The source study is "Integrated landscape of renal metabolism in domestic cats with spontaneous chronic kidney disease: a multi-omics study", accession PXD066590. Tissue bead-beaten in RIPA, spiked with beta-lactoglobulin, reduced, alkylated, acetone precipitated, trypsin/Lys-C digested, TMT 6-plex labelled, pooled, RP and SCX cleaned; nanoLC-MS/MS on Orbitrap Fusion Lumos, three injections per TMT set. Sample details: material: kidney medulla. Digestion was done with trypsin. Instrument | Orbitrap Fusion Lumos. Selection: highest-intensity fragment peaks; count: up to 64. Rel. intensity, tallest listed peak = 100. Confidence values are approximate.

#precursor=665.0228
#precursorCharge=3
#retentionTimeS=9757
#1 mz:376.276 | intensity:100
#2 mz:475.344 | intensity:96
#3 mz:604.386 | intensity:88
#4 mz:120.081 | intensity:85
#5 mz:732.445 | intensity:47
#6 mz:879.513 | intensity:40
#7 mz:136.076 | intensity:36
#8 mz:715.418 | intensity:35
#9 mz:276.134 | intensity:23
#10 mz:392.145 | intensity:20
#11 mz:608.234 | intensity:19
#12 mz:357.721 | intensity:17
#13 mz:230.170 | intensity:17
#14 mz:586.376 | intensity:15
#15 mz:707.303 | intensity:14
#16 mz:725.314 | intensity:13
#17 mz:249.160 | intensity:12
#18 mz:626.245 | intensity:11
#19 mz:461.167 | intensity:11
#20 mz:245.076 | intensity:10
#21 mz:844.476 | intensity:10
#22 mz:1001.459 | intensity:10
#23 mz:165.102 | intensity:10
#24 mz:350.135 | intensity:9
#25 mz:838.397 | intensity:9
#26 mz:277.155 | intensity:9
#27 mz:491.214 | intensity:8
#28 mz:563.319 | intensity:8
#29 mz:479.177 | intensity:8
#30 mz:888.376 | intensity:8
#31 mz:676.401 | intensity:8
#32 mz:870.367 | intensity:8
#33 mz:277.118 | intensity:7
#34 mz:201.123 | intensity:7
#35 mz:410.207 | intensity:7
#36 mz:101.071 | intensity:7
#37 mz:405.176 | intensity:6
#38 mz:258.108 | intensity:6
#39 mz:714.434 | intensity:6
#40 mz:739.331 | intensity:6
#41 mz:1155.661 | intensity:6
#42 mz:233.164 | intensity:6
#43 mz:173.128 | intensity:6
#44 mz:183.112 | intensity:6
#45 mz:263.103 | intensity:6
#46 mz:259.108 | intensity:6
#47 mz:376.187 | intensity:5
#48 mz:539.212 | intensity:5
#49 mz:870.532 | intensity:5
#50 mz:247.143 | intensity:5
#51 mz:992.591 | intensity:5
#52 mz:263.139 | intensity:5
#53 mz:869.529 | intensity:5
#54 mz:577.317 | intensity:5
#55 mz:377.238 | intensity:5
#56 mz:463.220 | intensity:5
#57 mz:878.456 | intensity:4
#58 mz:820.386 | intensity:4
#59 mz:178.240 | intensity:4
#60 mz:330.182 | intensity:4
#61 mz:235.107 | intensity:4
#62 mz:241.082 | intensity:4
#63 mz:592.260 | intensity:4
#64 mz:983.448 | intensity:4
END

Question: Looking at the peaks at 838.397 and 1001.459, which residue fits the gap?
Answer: The residue matching the gap of 163.062 is tyrosine (Y), residue mass 163.063.

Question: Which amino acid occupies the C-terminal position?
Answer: K = lysine.

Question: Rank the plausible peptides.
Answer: ISFDEFVYIFQEVK(tmt)
Match confidence: very strong

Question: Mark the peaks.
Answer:
| m/z | ion |
|---|---|
| 101.07 | imm Q |
| 120.08 | imm F |
| 136.08 | imm Y |
| 173.13 | a2 |
| 183.11 | b2-H2O |
| 201.12 | b2 |
| 230.17 | tag ion |
| 235.11 | internal SF |
| 245.08 | internal DE |
| 247.14 | internal FV |
| 249.16 | internal YI-CO |
| 258.11 | internal QE |
| 259.11 | internal EF-H2O |
| 263.10 | internal FD |
| 263.14 | internal VY |
| 276.13 | internal FQ |
| 277.12 | internal EF |
| 277.16 | internal YI |
| 330.18 | b3-H2O |
| 350.14 | internal SFD |
| 357.72 | y4-H2O++ |
| 376.19 | internal EFV |
| 376.28 | y1 |
| 392.15 | internal FDE |
| 405.18 | internal FQE |
| 410.21 | internal FVY |
| 463.22 | b4 |
| 475.34 | y2 |
| 479.18 | internal SFDE |
| 491.21 | internal DEFV |
| 539.21 | internal FDEF |
| 586.38 | y3-H2O |
| 592.26 | b5 |
| 604.39 | y3 |
| 714.43 | y4-H2O |
| 715.42 | y4-NH3 |
| 732.45 | y4 |
| 739.33 | b6 |
| 820.39 | b7-H2O |
| 838.40 | b7 |
| 879.51 | y5 |
| 983.45 | b8-H2O |
| 992.59 | y6 |
| 1001.46 | b8 |
| 1155.66 | y7 |

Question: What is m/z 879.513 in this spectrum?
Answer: It is y5 at m/z 879.513: the last 5 residues (FQEVK), charge 1+.